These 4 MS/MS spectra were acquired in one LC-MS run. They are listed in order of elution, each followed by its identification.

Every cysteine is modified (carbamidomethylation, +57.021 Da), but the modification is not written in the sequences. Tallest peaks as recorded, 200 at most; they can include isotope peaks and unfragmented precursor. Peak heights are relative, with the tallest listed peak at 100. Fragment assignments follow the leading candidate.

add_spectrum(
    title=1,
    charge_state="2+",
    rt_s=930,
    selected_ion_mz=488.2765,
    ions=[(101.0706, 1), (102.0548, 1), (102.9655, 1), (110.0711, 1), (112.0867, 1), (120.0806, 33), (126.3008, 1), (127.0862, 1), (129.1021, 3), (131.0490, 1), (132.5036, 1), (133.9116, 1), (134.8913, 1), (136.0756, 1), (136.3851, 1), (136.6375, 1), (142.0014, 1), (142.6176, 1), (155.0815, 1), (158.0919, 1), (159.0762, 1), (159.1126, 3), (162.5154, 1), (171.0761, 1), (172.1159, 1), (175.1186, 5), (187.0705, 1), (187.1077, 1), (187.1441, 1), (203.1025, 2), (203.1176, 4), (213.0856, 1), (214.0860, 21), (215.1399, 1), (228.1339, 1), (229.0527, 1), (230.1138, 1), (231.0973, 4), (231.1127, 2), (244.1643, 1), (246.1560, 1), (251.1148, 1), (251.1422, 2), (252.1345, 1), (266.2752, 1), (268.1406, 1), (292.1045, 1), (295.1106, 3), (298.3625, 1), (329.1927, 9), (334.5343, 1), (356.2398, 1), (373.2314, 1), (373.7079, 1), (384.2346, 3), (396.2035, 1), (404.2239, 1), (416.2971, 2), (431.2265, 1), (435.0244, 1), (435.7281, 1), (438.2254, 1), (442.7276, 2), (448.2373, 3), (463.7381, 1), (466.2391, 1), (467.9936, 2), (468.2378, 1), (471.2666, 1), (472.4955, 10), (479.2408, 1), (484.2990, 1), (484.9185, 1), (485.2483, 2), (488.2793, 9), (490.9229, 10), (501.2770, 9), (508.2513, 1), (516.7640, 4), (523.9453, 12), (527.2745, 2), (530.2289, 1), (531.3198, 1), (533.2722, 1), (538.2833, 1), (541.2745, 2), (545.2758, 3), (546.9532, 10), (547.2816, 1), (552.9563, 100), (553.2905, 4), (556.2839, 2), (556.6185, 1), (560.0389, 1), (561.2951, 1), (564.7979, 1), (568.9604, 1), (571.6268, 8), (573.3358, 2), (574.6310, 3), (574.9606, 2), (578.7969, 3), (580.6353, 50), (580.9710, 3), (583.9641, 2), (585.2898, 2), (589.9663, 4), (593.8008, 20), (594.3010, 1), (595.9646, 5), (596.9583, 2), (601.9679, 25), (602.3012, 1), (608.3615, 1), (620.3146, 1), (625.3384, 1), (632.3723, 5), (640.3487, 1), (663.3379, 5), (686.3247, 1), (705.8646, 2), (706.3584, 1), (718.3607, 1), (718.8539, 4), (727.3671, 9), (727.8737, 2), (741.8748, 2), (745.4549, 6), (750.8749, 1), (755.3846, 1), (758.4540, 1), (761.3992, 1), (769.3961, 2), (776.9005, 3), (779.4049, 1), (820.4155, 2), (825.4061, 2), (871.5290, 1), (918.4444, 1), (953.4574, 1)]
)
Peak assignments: y1 +R at 175.1186 | y3 +KL at 416.2971 | y4 +D at 531.3198 | y5 +T at 632.3723 | y6 +I at 745.4549 | y6²⁺ at 373.2314 | b2 +TE at 231.0973 | y1-NH3 at 158.0919 | b2-H2O at 213.0856 | a2 at 203.1025 | precursor²⁺ at 488.2793 | immonium E at 102.0548 | immonium R-NH3 at 112.0867
Proposed sequence: TEITDKLR
Reliability: fairly confident, 90%

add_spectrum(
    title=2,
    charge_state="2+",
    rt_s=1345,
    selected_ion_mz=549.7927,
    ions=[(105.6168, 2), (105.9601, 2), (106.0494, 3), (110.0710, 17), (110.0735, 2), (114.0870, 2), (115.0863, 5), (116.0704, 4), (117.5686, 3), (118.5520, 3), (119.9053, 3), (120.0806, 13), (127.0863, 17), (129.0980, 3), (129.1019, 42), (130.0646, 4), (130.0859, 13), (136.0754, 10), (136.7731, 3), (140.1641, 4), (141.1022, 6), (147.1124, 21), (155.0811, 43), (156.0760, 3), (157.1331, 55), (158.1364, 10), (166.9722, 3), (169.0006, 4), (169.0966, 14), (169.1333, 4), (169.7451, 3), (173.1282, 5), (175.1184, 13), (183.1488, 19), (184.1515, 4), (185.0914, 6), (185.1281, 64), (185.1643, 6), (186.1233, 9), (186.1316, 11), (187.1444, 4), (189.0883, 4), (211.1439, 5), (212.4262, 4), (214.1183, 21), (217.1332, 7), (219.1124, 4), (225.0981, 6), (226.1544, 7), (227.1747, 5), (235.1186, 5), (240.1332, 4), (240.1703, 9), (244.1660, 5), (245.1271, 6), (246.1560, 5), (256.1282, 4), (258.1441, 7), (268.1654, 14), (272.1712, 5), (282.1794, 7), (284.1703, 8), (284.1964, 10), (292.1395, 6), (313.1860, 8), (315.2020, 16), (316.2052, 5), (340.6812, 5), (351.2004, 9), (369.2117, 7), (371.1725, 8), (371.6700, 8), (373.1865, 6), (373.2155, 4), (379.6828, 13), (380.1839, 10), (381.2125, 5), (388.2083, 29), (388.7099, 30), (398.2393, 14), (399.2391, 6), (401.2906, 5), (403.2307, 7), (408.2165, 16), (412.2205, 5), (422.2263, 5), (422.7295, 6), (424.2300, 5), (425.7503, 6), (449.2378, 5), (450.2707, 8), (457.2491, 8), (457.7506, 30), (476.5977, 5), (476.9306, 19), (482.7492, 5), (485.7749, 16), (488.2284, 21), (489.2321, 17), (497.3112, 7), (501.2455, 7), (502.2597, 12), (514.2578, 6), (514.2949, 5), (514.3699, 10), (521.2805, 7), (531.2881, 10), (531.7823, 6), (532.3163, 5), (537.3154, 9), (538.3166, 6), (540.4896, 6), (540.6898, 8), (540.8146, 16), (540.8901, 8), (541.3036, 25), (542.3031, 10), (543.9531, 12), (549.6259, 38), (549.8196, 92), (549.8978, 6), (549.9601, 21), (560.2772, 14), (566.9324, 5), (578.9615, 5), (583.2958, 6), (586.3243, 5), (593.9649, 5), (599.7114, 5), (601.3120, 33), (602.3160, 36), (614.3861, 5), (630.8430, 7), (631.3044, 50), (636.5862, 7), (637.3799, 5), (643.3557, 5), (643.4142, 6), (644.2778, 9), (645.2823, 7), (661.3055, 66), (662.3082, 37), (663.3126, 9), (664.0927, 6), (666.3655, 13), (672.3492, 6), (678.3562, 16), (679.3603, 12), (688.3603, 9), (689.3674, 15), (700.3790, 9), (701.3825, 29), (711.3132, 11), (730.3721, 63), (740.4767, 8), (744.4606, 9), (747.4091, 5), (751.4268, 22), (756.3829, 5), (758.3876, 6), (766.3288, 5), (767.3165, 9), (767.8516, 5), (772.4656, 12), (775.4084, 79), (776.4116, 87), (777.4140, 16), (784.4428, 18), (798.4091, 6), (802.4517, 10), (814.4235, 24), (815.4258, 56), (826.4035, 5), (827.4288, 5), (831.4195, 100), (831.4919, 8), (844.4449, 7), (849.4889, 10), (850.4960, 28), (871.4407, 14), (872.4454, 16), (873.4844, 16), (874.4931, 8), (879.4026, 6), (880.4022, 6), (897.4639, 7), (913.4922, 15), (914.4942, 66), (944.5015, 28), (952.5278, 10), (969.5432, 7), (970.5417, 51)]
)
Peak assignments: y1 +R at 175.1184 | y2 +P at 272.1712 | y3 +T at 373.2155 | y4 +E at 502.2597 | y5 +E at 631.3044 | y6 +V at 730.3721 | y7 +T at 831.4195 | y8 +L at 944.5015 | y9²⁺ +P at 521.2805 | b2 +GP at 155.0811 | b3 +L at 268.1654 | b4 +T at 369.2117 | b4-H2O at 351.2004 | b5-H2O at 450.2707 | a2 at 127.0863 | a3 at 240.1703
Proposed sequence: GPLTVEETPR
Reliability: confident, 99%
Likely interfering peptide: AIVNVIGM(ox)HK, 2+, precursor 549.31. Ions: y1 at 147.1124 | b2 at 185.1281 | y2 at 284.1703 | b3 at 284.1964 | b4 at 398.2393 | y4 at 488.2284 | y5 at 601.3120 | y6 at 700.3790 | y7 at 814.4235 | y8 at 913.4922

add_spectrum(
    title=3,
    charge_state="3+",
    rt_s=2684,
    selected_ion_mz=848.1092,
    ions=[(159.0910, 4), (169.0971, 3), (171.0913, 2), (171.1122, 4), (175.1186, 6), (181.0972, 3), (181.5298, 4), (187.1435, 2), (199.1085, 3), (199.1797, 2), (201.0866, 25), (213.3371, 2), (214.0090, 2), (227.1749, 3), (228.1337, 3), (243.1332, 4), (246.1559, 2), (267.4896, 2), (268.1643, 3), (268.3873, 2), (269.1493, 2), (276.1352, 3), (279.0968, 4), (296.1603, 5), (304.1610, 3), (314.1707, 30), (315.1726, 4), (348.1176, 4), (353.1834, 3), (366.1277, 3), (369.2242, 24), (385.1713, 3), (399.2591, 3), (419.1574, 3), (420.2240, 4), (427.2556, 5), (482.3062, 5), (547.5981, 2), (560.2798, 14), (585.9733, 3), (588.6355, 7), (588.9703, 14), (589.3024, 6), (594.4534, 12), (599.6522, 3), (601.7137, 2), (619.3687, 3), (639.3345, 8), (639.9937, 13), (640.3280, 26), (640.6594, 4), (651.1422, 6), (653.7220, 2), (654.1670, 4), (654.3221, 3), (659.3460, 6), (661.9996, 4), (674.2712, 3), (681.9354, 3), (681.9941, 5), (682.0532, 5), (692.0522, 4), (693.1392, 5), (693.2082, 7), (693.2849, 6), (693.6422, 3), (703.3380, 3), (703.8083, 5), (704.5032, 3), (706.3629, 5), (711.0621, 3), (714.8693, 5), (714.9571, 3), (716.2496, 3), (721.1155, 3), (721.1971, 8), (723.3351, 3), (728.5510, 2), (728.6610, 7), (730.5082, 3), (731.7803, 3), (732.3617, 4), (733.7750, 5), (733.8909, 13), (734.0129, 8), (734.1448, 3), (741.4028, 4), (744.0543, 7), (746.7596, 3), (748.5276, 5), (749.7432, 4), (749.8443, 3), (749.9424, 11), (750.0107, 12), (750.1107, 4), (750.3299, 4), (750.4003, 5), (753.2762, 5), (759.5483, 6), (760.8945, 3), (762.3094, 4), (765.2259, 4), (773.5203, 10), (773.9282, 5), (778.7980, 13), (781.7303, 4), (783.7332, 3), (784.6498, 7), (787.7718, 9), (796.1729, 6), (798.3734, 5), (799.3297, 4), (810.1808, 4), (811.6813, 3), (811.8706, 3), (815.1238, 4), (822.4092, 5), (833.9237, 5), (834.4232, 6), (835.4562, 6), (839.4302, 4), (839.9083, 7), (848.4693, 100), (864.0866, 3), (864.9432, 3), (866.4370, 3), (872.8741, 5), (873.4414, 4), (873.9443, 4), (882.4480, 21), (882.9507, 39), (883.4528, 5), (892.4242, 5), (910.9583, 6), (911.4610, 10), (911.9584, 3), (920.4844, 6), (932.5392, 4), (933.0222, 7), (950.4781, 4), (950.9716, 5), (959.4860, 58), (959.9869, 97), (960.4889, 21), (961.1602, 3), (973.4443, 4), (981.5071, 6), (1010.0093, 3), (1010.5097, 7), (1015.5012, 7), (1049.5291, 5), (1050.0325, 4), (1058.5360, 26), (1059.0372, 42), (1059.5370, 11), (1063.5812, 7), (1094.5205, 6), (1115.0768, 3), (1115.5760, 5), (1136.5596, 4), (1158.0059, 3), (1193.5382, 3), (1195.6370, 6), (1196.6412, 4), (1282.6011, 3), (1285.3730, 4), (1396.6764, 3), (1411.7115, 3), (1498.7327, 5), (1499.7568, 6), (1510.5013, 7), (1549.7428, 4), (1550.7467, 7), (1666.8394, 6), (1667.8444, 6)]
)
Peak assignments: y1 +R at 175.1186 | y3 +PP at 369.2242 | y4 +L at 482.3062 | y5 +H at 619.3687 | y9 at 981.5071 | y11 +TL at 1195.6370 | y13 +TD at 1411.7115 | y13²⁺ at 706.3629 | y16 +PAS at 1666.8394 | y16²⁺ at 833.9237 | y17²⁺ +P at 882.4480 | y18²⁺ +G at 910.9583 | y19²⁺ +P at 959.4860 | y20²⁺ +T at 1010.0093 | y21²⁺ +P at 1058.5360 | y22²⁺ +L at 1115.0768 | b2 +EA at 201.0866 | b3 +L at 314.1707 | b4 +L at 427.2556 | y17-H2O²⁺ at 873.4414 | y19-H2O²⁺ at 950.4781 | y19-NH3²⁺ at 950.9716 | y21-H2O²⁺ at 1049.5291 | b3-H2O at 296.1603 | a4 at 399.2591 | internal PTPG at 353.1834 | internal PGPPA at 420.2240 | b3 13C at 315.1726 | y16²⁺ 13C at 834.4232 | y17-H2O²⁺ 13C at 873.9443 | y17²⁺ 13C at 882.9507 | y17²⁺ 13C2 at 883.4528 | y18²⁺ 13C at 911.4610 | y18²⁺ 13C2 at 911.9584 | y19²⁺ 13C at 959.9869 | y19²⁺ 13C2 at 960.4889 | y20²⁺ 13C at 1010.5097 | y21-H2O²⁺ 13C at 1050.0325 | y21²⁺ 13C at 1059.0372 | y21²⁺ 13C2 at 1059.5370 | y22²⁺ 13C at 1115.5760 | y11 13C at 1196.6412 | y16 13C at 1667.8444
Proposed sequence: EALLPTPGPPASTDTLSSSTHLPPR
Reliability: confident, 99%

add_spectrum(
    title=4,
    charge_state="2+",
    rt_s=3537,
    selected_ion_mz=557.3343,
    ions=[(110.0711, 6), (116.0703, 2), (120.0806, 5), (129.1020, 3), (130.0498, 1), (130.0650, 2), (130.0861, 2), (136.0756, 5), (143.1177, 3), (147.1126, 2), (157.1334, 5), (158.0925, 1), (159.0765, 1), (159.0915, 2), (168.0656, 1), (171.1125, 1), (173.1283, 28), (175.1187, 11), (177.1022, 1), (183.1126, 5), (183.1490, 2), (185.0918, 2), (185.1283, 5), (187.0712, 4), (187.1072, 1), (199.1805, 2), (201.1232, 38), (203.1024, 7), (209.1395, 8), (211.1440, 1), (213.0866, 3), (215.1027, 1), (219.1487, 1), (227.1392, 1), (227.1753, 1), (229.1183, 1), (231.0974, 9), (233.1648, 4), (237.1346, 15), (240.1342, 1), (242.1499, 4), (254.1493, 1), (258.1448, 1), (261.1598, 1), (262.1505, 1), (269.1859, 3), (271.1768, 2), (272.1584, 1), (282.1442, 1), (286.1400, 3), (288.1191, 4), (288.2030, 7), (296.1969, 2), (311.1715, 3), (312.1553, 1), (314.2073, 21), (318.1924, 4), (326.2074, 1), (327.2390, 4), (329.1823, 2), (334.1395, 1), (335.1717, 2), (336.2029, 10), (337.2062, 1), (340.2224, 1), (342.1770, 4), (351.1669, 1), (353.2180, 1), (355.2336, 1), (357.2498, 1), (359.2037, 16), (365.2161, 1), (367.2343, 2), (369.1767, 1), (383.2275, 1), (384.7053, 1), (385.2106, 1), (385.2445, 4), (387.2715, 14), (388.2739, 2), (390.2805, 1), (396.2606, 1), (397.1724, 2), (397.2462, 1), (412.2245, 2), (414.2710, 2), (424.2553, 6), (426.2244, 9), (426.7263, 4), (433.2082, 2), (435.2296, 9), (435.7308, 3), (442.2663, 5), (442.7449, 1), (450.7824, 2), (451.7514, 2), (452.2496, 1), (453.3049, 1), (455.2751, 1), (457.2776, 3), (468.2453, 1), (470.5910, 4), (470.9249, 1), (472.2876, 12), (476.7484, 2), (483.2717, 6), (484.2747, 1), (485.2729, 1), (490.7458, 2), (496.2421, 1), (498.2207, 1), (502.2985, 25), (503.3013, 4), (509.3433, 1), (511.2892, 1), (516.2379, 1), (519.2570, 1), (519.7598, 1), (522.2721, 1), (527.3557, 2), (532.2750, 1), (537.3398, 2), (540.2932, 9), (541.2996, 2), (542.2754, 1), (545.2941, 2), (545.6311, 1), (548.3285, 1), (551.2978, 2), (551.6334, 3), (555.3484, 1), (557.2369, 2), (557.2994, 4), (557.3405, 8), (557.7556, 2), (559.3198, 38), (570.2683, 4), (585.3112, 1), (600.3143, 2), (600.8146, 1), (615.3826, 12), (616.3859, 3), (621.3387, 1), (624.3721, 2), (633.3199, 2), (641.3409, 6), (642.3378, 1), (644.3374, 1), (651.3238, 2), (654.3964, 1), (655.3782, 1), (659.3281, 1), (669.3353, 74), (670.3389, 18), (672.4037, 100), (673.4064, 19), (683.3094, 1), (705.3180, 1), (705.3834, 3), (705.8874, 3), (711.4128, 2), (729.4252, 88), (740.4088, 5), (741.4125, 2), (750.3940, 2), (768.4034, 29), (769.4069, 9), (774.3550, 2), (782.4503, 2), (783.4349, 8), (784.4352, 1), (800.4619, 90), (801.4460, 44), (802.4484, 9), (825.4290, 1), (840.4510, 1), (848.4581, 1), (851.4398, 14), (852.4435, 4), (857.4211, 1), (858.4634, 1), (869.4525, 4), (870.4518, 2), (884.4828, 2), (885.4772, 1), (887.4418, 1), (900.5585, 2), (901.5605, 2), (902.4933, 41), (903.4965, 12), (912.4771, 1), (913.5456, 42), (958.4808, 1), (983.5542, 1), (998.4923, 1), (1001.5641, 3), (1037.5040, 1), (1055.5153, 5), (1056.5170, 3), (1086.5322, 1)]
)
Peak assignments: y1 +R at 175.1187 | y2 +S at 262.1505 | y3 +P at 359.2037 | y4 +L at 472.2876 | y5 +S at 559.3198 | y6 +L at 672.4037 | y7 +G at 729.4252 | y7²⁺ at 365.2161 | y8 +A at 800.4619 | y9 +L at 913.5456 | y9²⁺ at 457.2776 | b2 +SL at 201.1232 | b3 +L at 314.2073 | b4 +A at 385.2445 | b5 +G at 442.2663 | b6 +L at 555.3484 | y1-NH3 at 158.0925 | y3-NH3 at 342.1770 | y6-H2O at 654.3964 | y6-NH3 at 655.3782 | y7-H2O at 711.4128 | y8-H2O at 782.4503 | y8-NH3 at 783.4349 | b2-H2O at 183.1126 | b3-H2O at 296.1969 | b4-H2O at 367.2343 | b5-H2O at 424.2553 | b6-H2O at 537.3398 | b7-H2O at 624.3721 | a2 at 173.1283 | a4 at 357.2498 | a5 at 414.2710 | a6 at 527.3557 | precursor-H2O²⁺ at 548.3285 | internal GL-CO at 143.1177 | internal LA-CO at 157.1334 | internal GL at 171.1125 | internal LP-CO at 183.1490 | internal PS at 185.0918 | internal LA at 185.1283 | internal LL-CO at 199.1805 | internal LP at 211.1440 | internal LL at 227.1753 | internal GLS-H2O at 240.1342 | internal LAG at 242.1499 | internal GLS at 258.1448 | internal AGLS at 329.1823 | internal LLAG at 355.2336 | internal SLPS at 385.2106 | y6 13C at 673.4064 | y8-NH3 13C at 784.4352
Proposed sequence: SLLAGLSLPSR
Reliability: confident, 99%
Likely interfering peptide: HVVFGEVTEGLDVLR, 3+, precursor 557.30. Ions: b2 at 237.1346 | y2 at 288.2030 | b3 at 336.2029 | y3 at 387.2715 | b4 at 483.2717 | y4 at 502.2985 | b5 at 540.2932 | y5 at 615.3826 | b6 at 669.3353 | b7 at 768.4034 | y7 at 801.4460 | b8 at 869.4525 | y8 at 902.4933 | b9 at 998.4923 | y9 at 1001.5641 | b10 at 1055.5153

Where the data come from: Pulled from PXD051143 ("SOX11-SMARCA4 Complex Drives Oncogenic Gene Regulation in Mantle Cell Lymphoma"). This one is from Homo sapiens. Conditions of this sample: strain: JVM2; material: nuclear protein extract; genotype: BioID2-SOX11 fusion; treatment: doxycycline 0.1 ug/mL and biotin 50 uM; time: 24 h; extract: streptavidin pull-down of biotinylated proteins. Digestion: trypsin. The instrument was Orbitrap Fusion Lumos, and the fragmentation method was HCD.